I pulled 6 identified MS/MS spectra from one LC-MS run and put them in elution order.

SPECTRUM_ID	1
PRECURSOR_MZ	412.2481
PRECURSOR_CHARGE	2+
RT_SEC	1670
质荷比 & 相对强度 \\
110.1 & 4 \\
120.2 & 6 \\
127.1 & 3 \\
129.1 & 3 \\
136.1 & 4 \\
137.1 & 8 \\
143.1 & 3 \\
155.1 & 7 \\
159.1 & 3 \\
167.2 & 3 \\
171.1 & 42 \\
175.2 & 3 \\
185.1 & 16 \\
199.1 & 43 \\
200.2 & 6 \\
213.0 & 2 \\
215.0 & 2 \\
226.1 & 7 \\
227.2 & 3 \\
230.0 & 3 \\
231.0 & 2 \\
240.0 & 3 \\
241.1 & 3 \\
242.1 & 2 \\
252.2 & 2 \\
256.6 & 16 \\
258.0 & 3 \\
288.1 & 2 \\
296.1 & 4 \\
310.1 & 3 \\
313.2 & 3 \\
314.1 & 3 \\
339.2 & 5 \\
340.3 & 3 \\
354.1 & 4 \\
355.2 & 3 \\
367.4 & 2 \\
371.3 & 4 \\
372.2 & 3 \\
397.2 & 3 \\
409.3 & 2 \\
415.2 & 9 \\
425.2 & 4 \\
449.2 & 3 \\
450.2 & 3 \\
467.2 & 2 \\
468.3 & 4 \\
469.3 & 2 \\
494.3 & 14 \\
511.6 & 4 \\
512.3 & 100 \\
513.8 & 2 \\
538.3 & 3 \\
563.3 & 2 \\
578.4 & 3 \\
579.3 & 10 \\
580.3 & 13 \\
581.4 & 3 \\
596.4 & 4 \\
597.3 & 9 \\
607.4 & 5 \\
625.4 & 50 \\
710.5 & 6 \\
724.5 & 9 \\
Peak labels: 185.1 -> y1 +R(+10) | 314.1 -> y2 +E | 415.2 -> y3 +T | 512.3 -> y4 +P | 256.6 -> y4++ | 625.4 -> y5 +I | 724.5 -> y6 +V | 199.1 -> b2 +VV | 409.3 -> b4 +IP | 167.2 -> y1-H2O | 296.1 -> y2-H2O | 397.2 -> y3-H2O | 494.3 -> y4-H2O | 607.4 -> y5-H2O | 171.1 -> a2
Best match: VVIPTER(+10)
Certainty: 99%
Calculated monoisotopic mass: 822.4839 Da; Precursor error: -2.7 ppm; Species: Homo sapiens

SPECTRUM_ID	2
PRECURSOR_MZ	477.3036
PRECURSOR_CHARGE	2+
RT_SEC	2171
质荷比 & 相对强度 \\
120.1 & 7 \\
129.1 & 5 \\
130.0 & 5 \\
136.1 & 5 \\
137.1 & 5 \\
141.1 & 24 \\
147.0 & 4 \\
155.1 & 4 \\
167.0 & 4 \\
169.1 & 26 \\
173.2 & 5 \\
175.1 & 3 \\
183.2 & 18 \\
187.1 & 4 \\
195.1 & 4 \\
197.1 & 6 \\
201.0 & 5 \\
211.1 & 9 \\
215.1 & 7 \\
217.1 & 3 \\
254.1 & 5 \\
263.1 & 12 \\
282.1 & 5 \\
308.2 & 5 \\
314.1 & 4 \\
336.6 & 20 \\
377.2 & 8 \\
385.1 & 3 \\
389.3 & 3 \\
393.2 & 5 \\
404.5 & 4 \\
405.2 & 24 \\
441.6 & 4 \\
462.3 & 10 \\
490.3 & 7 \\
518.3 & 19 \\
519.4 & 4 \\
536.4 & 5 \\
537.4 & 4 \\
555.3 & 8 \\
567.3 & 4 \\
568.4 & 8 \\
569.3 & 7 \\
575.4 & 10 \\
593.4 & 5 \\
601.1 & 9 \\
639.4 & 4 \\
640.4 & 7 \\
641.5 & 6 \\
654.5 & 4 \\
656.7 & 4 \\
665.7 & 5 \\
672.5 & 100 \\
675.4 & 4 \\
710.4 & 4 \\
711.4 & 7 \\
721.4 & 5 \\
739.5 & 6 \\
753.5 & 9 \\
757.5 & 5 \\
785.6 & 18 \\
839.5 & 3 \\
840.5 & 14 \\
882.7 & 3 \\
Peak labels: 155.1 -> y1 +K(+8) | 405.2 -> y3 +HI | 462.3 -> y4 +G | 575.4 -> y5 +L | 672.5 -> y6 +P | 336.6 -> y6++ | 785.6 -> y7 +L | 169.1 -> b2 +AP | 282.1 -> b3 +L | 137.1 -> y1-H2O | 141.1 -> a2 | 254.1 -> a3
Best match: APLPLGHIK(+8)
Certainty: 99%
Calculated monoisotopic mass: 952.5949 Da; Precursor error: -2.4 ppm; Species: Homo sapiens

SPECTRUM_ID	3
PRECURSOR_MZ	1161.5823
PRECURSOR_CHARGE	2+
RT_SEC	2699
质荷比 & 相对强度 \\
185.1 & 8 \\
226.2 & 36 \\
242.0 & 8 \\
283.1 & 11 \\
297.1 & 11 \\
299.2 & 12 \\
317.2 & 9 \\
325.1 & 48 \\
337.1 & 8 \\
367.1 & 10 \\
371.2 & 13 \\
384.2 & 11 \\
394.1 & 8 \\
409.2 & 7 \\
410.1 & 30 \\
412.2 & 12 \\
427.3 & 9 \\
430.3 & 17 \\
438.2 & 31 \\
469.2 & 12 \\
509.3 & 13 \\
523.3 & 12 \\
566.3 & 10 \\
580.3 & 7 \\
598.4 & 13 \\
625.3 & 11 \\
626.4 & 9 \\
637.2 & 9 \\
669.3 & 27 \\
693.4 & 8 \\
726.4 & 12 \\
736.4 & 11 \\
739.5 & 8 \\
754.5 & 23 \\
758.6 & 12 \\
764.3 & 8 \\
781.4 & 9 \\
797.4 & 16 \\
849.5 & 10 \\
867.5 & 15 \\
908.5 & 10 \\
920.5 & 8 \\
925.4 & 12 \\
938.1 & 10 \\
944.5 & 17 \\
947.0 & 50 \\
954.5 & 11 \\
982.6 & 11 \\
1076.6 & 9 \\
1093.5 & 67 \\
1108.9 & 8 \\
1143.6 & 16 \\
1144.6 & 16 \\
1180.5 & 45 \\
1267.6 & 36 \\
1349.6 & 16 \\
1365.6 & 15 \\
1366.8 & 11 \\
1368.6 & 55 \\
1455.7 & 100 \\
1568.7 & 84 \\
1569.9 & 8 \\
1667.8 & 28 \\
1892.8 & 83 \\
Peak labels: 226.2 -> y2 +AK(+8) | 469.2 -> y4 +NE | 598.4 -> y5 +E | 669.3 -> y6 +A | 797.4 -> y7 +Q | 925.4 -> y8 +Q | 1093.5 -> y10 +PA | 1180.5 -> y11 +S | 1267.6 -> y12 +S | 1368.6 -> y13 +T | 1455.7 -> y14 +S | 1568.7 -> y15 +L | 1667.8 -> y16 +V | 1892.8 -> y18 +PQ | 947.0 -> y18++ | 982.6 -> y19++ +A | 1076.6 -> y21++ +ST | 430.3 -> b5 | 754.5 -> b8 +PQV | 867.5 -> b9 +L | 954.5 -> b10 +S | 337.1 -> y3-H2O | 580.3 -> y5-H2O | 908.5 -> y8-NH3 | 625.3 -> y12-H2O++ | 938.1 -> y18-H2O++ | 412.2 -> b5-H2O | 509.3 -> b6-H2O | 637.2 -> b7-H2O | 736.4 -> b8-H2O | 849.5 -> b9-H2O | 726.4 -> a8 | 1569.9 -> y15 13C
Best match: LGSTAPQVLSTSSPAQQAENEAK(+8)
Certainty: 99%
Calculated monoisotopic mass: 2321.1590 Da; Precursor error: -3.9 ppm; Species: Homo sapiens

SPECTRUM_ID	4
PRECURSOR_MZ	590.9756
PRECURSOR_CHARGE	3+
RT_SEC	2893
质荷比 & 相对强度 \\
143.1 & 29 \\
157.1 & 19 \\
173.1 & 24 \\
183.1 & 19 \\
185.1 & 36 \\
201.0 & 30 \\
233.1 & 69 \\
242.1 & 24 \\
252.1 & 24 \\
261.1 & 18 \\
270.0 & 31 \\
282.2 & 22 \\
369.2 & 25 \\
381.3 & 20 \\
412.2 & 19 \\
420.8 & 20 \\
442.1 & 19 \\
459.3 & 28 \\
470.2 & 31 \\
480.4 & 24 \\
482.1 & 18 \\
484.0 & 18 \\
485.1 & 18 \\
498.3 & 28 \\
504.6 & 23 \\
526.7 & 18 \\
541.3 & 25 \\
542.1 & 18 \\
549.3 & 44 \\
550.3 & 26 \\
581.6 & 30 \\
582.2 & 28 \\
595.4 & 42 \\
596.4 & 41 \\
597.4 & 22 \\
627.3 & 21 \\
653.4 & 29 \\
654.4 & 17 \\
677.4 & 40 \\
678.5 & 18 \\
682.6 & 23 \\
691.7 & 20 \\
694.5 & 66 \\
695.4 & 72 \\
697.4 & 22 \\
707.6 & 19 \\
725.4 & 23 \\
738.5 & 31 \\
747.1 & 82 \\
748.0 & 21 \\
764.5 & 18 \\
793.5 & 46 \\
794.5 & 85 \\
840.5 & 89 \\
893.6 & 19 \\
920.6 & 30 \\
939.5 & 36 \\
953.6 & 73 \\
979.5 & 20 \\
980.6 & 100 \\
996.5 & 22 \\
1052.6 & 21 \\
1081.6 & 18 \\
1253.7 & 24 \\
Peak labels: 185.1 -> y1 +R(+10) | 412.2 -> y3 +NL | 549.3 -> y4 +H | 677.4 -> y5 +Q | 840.5 -> y6 +Y | 420.8 -> y6++ | 953.6 -> y7 +L | 1052.6 -> y8 +V | 526.7 -> y8++ | 1253.7 -> y10 +SN | 627.3 -> y10++ | 504.6 -> y12+++ +QE | 261.1 -> b2 +FL | 233.1 -> a2 | 678.5 -> y5 13C
Best match: FLQESNVLYQHNLR(+10)
Certainty: 99%
Calculated monoisotopic mass: 1769.9088 Da; Precursor error: -2.2 ppm; Species: Homo sapiens

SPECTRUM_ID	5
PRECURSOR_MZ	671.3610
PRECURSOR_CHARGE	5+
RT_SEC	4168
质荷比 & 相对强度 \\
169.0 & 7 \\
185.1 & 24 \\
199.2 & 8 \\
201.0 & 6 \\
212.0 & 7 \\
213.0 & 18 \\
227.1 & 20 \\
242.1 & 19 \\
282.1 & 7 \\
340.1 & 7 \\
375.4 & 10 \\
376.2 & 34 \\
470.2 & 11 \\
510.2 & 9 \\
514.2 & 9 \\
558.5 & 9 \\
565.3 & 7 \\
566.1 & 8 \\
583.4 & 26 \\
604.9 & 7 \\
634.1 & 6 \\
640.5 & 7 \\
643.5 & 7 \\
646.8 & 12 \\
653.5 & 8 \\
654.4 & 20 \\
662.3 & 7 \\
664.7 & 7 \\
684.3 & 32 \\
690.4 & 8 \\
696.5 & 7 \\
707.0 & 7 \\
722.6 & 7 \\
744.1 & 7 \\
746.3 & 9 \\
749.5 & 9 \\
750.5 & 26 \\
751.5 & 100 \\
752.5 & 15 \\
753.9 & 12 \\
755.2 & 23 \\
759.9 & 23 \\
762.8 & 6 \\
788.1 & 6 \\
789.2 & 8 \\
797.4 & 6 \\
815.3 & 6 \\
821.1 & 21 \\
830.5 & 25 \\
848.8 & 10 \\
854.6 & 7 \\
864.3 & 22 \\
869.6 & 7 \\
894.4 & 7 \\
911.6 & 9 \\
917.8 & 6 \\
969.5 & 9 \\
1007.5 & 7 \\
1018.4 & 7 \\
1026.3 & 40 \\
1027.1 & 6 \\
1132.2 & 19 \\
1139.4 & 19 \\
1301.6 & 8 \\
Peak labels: 185.1 -> y1 +R(+10) | 242.1 -> y2 +G | 470.2 -> y4 +LD | 583.4 -> y5 +L | 654.4 -> y6 +A | 751.5 -> y7 +P | 376.2 -> y7++ | 558.5 -> y15+++ | 213.0 -> b2 +VL | 1026.3 -> b18++ | 1132.2 -> b20++ +PN | 755.2 -> b20+++ | 830.5 -> b22+++ +PE | 340.1 -> y3-NH3 | 565.3 -> y5-H2O | 1301.6 -> y12 or b23++ | 752.5 -> y7 13C
Best match: VLLSLEHGLWAPNLHFHSPNPEIPALLDGR(+10)
Certainty: 90%
Calculated monoisotopic mass: 3351.7756 Da; Precursor error: -2.1 ppm; Species: Homo sapiens

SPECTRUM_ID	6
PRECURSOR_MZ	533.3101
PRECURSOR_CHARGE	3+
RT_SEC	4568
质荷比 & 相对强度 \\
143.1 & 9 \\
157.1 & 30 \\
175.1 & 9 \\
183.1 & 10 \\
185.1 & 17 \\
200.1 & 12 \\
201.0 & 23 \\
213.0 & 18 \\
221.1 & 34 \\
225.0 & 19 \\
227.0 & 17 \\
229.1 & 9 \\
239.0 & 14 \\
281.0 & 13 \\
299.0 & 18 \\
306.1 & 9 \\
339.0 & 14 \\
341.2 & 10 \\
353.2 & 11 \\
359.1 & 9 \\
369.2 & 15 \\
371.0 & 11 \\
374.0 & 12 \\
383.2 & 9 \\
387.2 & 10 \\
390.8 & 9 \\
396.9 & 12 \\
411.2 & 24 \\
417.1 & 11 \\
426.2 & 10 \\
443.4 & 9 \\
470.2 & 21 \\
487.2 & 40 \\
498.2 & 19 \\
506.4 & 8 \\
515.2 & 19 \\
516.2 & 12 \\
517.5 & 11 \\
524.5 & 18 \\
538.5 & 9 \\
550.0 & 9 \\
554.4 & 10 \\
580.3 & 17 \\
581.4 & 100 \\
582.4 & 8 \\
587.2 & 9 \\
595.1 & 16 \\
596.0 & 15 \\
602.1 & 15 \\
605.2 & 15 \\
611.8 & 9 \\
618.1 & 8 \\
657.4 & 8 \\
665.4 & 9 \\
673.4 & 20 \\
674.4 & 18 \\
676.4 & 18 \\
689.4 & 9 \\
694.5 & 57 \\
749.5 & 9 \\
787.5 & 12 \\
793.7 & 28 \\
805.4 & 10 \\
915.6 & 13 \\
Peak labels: 185.1 -> y1 +R(+10) | 411.2 -> y3 +IL | 524.5 -> y4 +L | 581.4 -> y5 +G | 694.5 -> y6 +L | 229.1 -> b2 +EV | 605.2 -> b6 | 676.4 -> b7 +A | 805.4 -> b8 +E | 582.4 -> y5 13C
Best match: EVYAAAAEVLGLILR(+10)
Certainty: 99%
Calculated monoisotopic mass: 1596.9115 Da; Precursor error: -1.9 ppm; Species: Homo sapiens

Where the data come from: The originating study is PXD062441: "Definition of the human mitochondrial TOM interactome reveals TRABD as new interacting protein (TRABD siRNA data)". Taxon: Homo sapiens. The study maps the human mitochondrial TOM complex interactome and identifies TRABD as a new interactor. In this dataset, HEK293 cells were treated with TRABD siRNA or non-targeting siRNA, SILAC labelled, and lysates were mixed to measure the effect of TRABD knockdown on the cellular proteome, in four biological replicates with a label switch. SILAC-labelled HEK293 Flp-In T-REx cells, siRNA knockdown for 72 h, equal lysate amounts mixed, urea lysis, reduction/alkylation, tryptic in-solution digestion; Vanquish Neo UHPLC coupled to Orbitrap Ascend Tribrid. Conditions of this sample: strain: HEK293 Flp-In T-REx; material: whole cell lysate; medium: SILAC DMEM high glucose with 10% dialyzed FBS; time: 72 h after siRNA transfection; silac mix: TRABD siRNA versus non-targeting siRNA. Digestion of the proteins employed trypsin. Peptides were fragmented with HCD and the spectra were recorded on Orbitrap Ascend. Fragment m/z values are accurate only to about 0.5.